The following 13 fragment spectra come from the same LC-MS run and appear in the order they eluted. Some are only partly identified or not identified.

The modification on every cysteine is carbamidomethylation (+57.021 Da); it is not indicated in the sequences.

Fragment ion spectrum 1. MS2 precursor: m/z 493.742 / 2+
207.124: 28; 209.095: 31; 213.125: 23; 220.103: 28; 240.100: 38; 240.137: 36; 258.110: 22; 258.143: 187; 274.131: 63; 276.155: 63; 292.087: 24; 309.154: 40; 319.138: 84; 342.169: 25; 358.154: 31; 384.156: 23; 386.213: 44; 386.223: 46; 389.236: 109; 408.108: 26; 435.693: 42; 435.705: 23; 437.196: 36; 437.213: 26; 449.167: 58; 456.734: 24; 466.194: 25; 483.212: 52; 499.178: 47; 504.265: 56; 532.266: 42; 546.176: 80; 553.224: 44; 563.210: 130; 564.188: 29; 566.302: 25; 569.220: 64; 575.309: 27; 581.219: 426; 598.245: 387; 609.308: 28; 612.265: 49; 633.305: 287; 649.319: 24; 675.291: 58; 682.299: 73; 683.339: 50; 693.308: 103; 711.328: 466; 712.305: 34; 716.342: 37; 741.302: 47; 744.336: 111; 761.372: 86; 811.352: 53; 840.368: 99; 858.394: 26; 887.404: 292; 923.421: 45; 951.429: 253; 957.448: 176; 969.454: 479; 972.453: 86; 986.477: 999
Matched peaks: 276.155 -> y2+; 389.236 -> y3+; 504.265 -> y4+; 633.305 -> y5+; 761.372 -> y6+; 483.212 -> b5+; 598.245 -> b6+; 711.328 -> b7+; 840.368 -> b8+; 258.143 -> y2-H2O+; 744.336 -> y6-NH3+; 466.194 -> b5-NH3+; 581.219 -> b6-NH3+; 693.308 -> b7-H2O+; 986.477 -> parent+
Peptide call: GVS[-18.0106]QEDIEK [fairly high, 85%]; or none of these [very low, 15%]
Modifications: dehydration on S3
Formula: C41H67N11O17
Cleavages seen: 6 of 8
Protein: ROK family protein (Amuc_0590, B2UPF0)
Location: 234-242
Protein's organism: Akkermansia muciniphila
Precursor neutral mass: 985.469 Da

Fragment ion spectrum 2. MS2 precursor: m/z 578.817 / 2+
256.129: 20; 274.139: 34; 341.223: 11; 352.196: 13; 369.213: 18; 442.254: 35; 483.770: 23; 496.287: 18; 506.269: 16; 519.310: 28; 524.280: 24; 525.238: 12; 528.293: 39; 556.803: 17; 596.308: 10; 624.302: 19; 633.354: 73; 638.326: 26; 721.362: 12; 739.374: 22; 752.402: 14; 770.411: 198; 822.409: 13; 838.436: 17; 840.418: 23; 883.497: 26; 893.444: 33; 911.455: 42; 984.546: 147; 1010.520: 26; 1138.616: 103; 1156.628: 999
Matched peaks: 519.310 -> y5+; 633.354 -> y6+; 770.411 -> y7+; 883.497 -> y8+; 442.254 -> y8++; 984.546 -> y9+; 528.293 -> y10++; 274.139 -> b3+; 524.280 -> b5+; 638.326 -> b6+; 739.374 -> b7+; 840.418 -> b8+; 911.455 -> b9+; 1010.520 -> b10+; 752.402 -> y7-H2O+; 483.770 -> y9-H2O++; 256.129 -> b3-H2O+; 369.213 -> b4-H2O+; 506.269 -> b5-H2O+; 721.362 -> b7-H2O+; 822.409 -> b8-H2O+; 893.444 -> b9-H2O+; 496.287 -> a5+; 1156.628 -> parent+; 352.196 -> int TIH
Peptide call: TATIHNTTAVK [high, 99%]
Modifications: none
Formula: C49H85N15O17
Cleavages seen: 10 of 10
Protein: Large ribosomal subunit protein bL17 (rplQ, B2UL54)
Location: 67-77
Protein's organism: Akkermansia muciniphila
Precursor neutral mass: 1155.619 Da
Termini: one end was not made by the enzyme

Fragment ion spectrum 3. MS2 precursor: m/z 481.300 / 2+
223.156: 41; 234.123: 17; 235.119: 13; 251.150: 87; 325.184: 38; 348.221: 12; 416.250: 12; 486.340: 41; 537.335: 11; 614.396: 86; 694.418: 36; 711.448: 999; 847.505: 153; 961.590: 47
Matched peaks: 486.340 -> y4+; 614.396 -> y5+; 711.448 -> y6+; 251.150 -> b2+; 694.418 -> y6-NH3+; 416.250 -> y7-NH3++; 223.156 -> a2+; 961.590 -> parent+; 235.119 -> int HP; 325.184 -> int PQV
Peptide call: LHPQVVIR [medium, 80%]; or none of these [very low, 20%]
Precursor neutral mass: 960.585 Da

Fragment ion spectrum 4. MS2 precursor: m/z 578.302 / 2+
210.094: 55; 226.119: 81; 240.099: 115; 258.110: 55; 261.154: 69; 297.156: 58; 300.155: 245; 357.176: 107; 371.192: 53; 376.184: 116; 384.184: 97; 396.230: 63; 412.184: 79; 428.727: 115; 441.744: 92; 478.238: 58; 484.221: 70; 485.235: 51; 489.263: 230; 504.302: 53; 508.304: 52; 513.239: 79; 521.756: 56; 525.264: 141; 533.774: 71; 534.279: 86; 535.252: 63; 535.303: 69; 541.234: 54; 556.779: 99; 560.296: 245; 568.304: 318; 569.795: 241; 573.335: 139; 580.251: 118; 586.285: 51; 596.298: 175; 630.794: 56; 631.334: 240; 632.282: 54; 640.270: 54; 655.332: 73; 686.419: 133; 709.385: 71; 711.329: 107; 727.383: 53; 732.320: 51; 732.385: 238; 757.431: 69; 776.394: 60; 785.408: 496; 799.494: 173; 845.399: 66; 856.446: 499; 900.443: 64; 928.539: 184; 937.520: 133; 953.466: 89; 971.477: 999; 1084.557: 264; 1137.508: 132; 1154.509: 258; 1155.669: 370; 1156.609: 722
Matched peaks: 261.154 -> y2+; 376.184 -> y3+; 489.263 -> y4+; 560.296 -> y5+; 631.334 -> y6+; 785.408 -> y8+; 856.446 -> y9+; 428.727 -> y9++; 971.477 -> y10+; 1084.557 -> y11+; 300.155 -> b3+; 371.192 -> b4+; 525.264 -> b6+; 596.298 -> b7+; 953.466 -> y10-H2O+; 533.774 -> y11-H2O++; 568.304 -> a7+; 569.795 -> parent-NH3++; 226.119 -> int AAT[-18.0106]; 297.156 -> int AAT[-18.0106]A; 534.279 -> y11-H2O++ iso1
Peptide call: ALDAAT[-18.0106]AALDNK [very low, 30%]; or none of these [medium, 70%]
Precursor neutral mass: 1154.589 Da

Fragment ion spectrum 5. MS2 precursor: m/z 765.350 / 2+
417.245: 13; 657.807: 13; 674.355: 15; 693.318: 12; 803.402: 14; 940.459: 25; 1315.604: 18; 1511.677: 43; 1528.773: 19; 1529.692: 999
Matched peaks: 417.245 -> y3+; 674.355 -> y5+; 803.402 -> y6+; 940.459 -> y7+; 657.807 -> y11++; 693.318 -> y12++; 1529.692 -> parent+
Peptide call: SGASTGEHEAWELR [fairly high, 90%]
Modifications: none
Formula: C64H96N20O24
Cleavages seen: 6 of 13
Protein: Enolase (eno, B2UQE2)
Location: 41-54
Protein's organism: Akkermansia muciniphila
Precursor neutral mass: 1528.685 Da
Termini: one end was not made by the enzyme

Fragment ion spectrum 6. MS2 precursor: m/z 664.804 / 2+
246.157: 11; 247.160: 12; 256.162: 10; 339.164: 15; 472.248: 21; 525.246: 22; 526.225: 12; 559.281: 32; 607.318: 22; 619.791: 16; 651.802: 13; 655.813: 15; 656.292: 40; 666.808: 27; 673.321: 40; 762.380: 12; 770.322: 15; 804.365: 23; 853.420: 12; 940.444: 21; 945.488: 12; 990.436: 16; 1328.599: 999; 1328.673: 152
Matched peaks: 246.157 -> y2+; 472.248 -> y4+; 559.281 -> y5+; 673.321 -> y6+; 804.365 -> y7+; 990.436 -> y8+; 339.164 -> b3+; 525.246 -> b4+; 656.292 -> b5+; 770.322 -> b6+; 655.813 -> parent-H2O++; 1328.599 -> parent+
Peptide call: QVE[-18.0106]WMNSPEAR [fairly high, 85%]; or none of these [very low, 15%]
Modifications: dehydration on E3
Formula: C57H85N17O18S
Cleavages seen: 6 of 10
Protein: Uncharacterized protein (Amuc_1717, B2UMH9)
Location: 90-100
Protein's organism: Akkermansia muciniphila
Precursor neutral mass: 1327.593 Da

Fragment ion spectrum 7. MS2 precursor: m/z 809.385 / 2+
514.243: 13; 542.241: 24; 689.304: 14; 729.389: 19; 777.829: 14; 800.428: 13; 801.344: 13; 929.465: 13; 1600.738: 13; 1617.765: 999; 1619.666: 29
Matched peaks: 729.389 -> y6+; 800.428 -> y7+; 929.465 -> y8+; 542.241 -> b5+; 689.304 -> b6+; 514.243 -> a5+; 1617.765 -> parent+
Peptide call: KN[-17.0265]GCVFEAPVQTER [very low, 35%]; or none of these [medium, 65%]
Precursor neutral mass: 1616.755 Da

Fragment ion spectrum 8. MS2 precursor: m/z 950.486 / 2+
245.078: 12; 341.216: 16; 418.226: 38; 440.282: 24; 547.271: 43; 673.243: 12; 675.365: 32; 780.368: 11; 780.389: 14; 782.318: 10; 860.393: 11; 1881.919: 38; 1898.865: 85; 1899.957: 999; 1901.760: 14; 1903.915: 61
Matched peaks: 418.226 -> y4+; 547.271 -> y5+; 675.365 -> y6+; 780.389 -> y14++; 341.216 -> b3+; 440.282 -> b4+; 1899.957 -> parent+
Peptide call: LLNVDNDEQAIKEPSSK [fairly high, 90%]
Modifications: none
Formula: C80H134N22O31
Cleavages seen: 5 of 16
Protein: Major facilitator superfamily MFS_1 (Amuc_1424, B2UKX3)
Location: 624-640
Protein's organism: Akkermansia muciniphila
Precursor neutral mass: 1898.957 Da
Termini: one end was not made by the enzyme

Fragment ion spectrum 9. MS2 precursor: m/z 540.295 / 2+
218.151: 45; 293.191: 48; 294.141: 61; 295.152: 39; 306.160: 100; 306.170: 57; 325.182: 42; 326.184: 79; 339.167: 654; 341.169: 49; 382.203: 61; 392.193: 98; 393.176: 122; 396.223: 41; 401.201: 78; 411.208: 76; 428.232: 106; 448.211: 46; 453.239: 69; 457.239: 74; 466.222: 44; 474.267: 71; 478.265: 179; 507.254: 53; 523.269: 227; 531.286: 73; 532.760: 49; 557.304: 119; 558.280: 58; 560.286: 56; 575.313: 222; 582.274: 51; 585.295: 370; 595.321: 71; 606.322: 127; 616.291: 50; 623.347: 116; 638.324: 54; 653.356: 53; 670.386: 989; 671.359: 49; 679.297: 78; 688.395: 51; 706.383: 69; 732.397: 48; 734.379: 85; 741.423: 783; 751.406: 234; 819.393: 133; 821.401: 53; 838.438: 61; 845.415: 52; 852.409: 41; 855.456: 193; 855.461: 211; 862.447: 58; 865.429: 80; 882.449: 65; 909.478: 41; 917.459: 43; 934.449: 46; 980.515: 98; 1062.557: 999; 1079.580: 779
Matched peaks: 909.478 -> y8+; 980.515 -> y9+; 679.297 -> b7+; 531.286 -> parent-H2O++; 1079.580 -> parent+
Peptide call: VAVEAANILR and an aluminium ion in place of three protons (+23.958 Da), position not fixed by the fragments [very low, 30%]; or none of these [medium, 70%]
Precursor neutral mass: 1078.575 Da

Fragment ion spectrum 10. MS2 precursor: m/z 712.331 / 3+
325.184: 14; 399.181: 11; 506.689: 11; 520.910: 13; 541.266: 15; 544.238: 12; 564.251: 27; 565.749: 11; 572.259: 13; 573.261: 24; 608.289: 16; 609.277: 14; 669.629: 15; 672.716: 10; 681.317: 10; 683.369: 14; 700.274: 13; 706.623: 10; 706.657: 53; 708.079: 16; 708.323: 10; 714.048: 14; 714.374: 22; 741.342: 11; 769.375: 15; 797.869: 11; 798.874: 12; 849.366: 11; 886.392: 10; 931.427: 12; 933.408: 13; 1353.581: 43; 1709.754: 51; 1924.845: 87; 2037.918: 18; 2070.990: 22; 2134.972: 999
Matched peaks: 933.408 -> y7+; 564.251 -> y9++; 1353.581 -> y11+; 797.869 -> y14++; 1709.754 -> y15+; 1924.845 -> y17+; 2037.918 -> y18+; 325.184 -> b3+; 541.266 -> b5+; 706.657 -> parent-NH3+++; 2134.972 -> parent+
Peptide call: PINTDGLAPEGHTFESM[+15.9949]FR [fairly high, 90%]
Modifications: oxidation on M17
Formula: C93H139N25O31S
Cleavages seen: 8 of 18
Protein: Periplasmic solute binding protein (Amuc_0053, B2ULB0)
Location: 279-297
Protein's organism: Akkermansia muciniphila
Precursor neutral mass: 2133.971 Da

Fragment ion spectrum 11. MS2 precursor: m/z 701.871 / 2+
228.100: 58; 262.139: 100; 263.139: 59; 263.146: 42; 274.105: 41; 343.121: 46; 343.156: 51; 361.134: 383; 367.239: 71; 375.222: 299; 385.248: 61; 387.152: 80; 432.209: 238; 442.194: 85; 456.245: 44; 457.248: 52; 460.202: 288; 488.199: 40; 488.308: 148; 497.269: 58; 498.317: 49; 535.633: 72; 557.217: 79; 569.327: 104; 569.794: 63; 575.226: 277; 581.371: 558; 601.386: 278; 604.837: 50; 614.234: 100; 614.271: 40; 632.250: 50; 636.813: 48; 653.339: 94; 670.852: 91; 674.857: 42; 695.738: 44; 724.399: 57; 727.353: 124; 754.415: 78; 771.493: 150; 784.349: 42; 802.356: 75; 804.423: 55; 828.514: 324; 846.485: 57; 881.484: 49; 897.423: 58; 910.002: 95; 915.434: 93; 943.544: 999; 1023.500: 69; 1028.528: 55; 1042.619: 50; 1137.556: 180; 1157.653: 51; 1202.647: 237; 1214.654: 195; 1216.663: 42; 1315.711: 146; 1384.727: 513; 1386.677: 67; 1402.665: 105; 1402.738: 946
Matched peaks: 262.139 -> y2+; 375.222 -> y3+; 488.308 -> y4+; 601.386 -> y5+; 771.493 -> y7+; 828.514 -> y8+; 943.544 -> y9+; 1042.619 -> y10+; 1157.653 -> y11+; 1214.654 -> y12+; 1315.711 -> y13+; 361.134 -> b4+; 460.202 -> b5+; 575.226 -> b6+; 632.250 -> b7+; 802.356 -> b9+; 915.434 -> b10+; 1028.528 -> b11+; 228.100 -> b3-H2O+; 343.121 -> b4-H2O+; 442.194 -> b5-H2O+; 557.217 -> b6-H2O+; 614.234 -> b7-H2O+; 784.349 -> b9-H2O+; 897.423 -> b10-H2O+; 432.209 -> a5+; 1402.738 -> parent+; 274.105 -> int TGD; 387.152 -> int GDVD
Peptide call: STGDVDGAVLILDK [high, 99%]
Modifications: none
Formula: C60H103N15O23
Cleavages seen: 11 of 13
Protein: Thioredoxin domain (Amuc_0147, B2ULU7)
Location: 267-280
Protein's organism: Akkermansia muciniphila
Precursor neutral mass: 1401.727 Da
Termini: one end was not made by the enzyme

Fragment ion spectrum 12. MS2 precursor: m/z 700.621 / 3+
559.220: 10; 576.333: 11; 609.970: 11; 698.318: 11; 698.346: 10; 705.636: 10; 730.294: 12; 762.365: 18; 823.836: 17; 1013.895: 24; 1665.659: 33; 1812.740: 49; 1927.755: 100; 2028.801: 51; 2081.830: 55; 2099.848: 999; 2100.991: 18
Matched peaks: 576.333 -> y6+; 1665.659 -> y14+; 1812.740 -> y15+; 1927.755 -> y16+; 2028.801 -> y17+; 2099.848 -> parent+
Peptide call: ATDFCYEDELNQLTGTGK with a calcium ion in place of two protons (+37.947 Da) (unlocalised) [low, 40%]; or none of these [low, 60%]
Precursor neutral mass: 2098.841 Da

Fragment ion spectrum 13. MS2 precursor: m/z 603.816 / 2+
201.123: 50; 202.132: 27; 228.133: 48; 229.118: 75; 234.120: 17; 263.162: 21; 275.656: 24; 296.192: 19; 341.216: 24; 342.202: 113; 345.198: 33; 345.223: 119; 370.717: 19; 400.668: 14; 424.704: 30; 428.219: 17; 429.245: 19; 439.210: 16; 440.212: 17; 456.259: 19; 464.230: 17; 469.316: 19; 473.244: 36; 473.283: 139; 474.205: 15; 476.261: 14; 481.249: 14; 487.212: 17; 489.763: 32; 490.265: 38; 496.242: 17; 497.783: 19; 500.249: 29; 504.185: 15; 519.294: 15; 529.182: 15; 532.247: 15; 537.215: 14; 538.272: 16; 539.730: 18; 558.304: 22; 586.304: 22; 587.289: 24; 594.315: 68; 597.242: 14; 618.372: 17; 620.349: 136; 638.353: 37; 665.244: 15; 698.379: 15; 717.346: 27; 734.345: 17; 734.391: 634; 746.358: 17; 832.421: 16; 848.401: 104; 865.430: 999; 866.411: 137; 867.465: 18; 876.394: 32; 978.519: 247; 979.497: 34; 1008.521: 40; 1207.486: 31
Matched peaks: 345.223 -> y3+; 473.283 -> y4+; 620.349 -> y5+; 734.391 -> y6+; 865.430 -> y7+; 978.519 -> y8+; 489.763 -> y8++; 229.118 -> b2+; 342.202 -> b3+; 473.244 -> b4+; 587.289 -> b5+; 734.345 -> b6+; 456.259 -> y4-NH3+; 848.401 -> y7-NH3+; 424.704 -> y7-NH3++; 481.249 -> y8-NH3++; 201.123 -> a2+; 490.265 -> y8++ iso1
Peptide call: N[+0.9840]LIMNFQGLR [high, 98%]
Modifications: deamidation on N1
Formula: C53H87N15O15S
Cleavages seen: 6 of 9
Protein: Uncharacterized protein (Amuc_0362, B2UMZ5)
Location: 96-105
Protein's organism: Akkermansia muciniphila
Precursor neutral mass: 1205.617 Da

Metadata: Origin (species): Akkermansia muciniphila ATCC BAA-835. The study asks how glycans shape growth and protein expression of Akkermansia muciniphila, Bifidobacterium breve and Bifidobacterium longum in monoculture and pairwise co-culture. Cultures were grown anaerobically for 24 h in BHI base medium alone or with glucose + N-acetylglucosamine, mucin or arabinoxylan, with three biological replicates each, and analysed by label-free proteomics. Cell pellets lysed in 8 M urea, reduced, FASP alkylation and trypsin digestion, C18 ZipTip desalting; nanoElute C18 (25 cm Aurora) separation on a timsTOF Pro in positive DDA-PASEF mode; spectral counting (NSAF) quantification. Conditions of this sample: strain: ATCC BAA-835; treatment: monoculture; medium: BHI base medium; material: cell pellet; time: 24 h. Proteins were cut into peptides with trypsin. Acquired on timsTOF Pro.